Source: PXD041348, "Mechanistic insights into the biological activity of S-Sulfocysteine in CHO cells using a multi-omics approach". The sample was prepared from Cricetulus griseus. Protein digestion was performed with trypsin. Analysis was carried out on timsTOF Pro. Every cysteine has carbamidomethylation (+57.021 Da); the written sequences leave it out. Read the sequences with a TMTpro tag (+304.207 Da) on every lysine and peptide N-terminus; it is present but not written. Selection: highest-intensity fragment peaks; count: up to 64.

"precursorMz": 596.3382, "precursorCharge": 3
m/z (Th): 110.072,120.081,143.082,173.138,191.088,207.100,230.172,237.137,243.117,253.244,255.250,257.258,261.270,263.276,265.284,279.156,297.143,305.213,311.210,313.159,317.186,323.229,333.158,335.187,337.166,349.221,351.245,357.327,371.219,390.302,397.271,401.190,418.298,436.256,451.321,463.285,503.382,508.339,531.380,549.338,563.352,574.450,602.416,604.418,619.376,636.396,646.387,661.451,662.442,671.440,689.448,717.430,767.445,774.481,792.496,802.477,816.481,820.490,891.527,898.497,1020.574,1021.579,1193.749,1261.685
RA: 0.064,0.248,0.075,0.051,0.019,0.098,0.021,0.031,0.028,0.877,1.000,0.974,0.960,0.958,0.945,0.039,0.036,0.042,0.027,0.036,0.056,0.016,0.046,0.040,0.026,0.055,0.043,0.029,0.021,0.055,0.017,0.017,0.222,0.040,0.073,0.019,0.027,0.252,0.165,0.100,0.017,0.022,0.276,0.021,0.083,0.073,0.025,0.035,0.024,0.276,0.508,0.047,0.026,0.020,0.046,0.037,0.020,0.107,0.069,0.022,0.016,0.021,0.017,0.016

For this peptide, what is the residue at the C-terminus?
The residue is lysine (K).

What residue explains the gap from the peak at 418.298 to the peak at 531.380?
Gap 113.082: leucine or isoleucine (L/I), residue mass 113.084.

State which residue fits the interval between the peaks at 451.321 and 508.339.
Gap: 57.018 | Match: glycine (G) | Residue mass: 57.021

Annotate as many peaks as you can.
b4 689.448
b4-H2O 671.440
b3 602.416
y2 508.339
b1 418.298
b2 531.380
b5 820.490
y3-NH3 619.376
y3 636.396
y1 451.321
b6 891.527
a1 390.302
a5 792.496
cleaved tag 305.213
b5-H2O 802.477
a4 661.451
a2 503.382
y4 767.445
b7 1020.574

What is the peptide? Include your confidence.
ILASMAEMQGK
ID confidence: 99%

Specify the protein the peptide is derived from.
Protein unc-84-like B (Sun2, G3I2J5), residues 505 to 515.